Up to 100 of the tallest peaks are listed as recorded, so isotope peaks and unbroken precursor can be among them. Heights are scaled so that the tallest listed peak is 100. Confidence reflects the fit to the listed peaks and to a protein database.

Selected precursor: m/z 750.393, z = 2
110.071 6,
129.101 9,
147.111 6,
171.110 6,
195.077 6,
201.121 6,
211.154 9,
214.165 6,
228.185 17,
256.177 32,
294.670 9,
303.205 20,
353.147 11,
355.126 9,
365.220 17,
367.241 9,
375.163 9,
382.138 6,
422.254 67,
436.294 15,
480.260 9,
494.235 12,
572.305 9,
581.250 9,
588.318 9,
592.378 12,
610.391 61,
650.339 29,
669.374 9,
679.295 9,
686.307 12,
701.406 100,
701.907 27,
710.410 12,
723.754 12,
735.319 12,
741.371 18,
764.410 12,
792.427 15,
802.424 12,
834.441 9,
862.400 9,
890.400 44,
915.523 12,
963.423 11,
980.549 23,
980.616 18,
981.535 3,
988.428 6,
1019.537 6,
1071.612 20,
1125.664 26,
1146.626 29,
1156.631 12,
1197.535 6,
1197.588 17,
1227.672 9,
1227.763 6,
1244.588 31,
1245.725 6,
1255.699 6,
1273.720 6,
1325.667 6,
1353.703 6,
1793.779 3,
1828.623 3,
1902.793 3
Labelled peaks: 147.11 [y1 +K]; 303.21 [y3 +GV]; 610.39 [y6 +PPI]; 980.55 [y9 +PC[+57.0215]L]; 1244.59 [y11 +PS[+79.9663]]; 256.18 [b2 +RV]; 890.40 [b7]; 494.24 [b8++ +P]; 1197.59 [b10 +PI]; 1353.70 [b12 +GV]; 1146.63 [y11-H3PO4]; 1245.73 [y12-H3PO4]; 1325.67 [y12-H2O]; 422.25 [b4-H3PO4]; 792.43 [b7-H3PO4]; 1156.63 [b11-H3PO4]; 1255.70 [b12-H3PO4]; 228.19 [a2]; 862.40 [a7]; 701.41 [precursor-H3PO4++]; 365.22 [internal-PPIG]; 701.91 [precursor-H3PO4++ 13C]
Leading candidate: RVPS[+79.9663]PC[+57.0215]LPPIGVK
Estimated probability: 0.99
Other contenders: none
Chemical formula: C64H111N18O19PS
Intensity explained: 56%
Cleavages seen: 6 of 12
Order not fixed by the main ion series: R1-V2, P3-S4, P5-L7, P9-I10, G11-V12

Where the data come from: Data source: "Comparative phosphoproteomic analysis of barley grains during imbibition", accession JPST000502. Recorded for this sample: organism: Hordeum vulgare; strain: Golden Promise; material: embryo; extract: phosphopeptide enrichment (HAMMOC, titania). Digestion of the proteins employed trypsin. Spectra were acquired on TripleTOF 5600.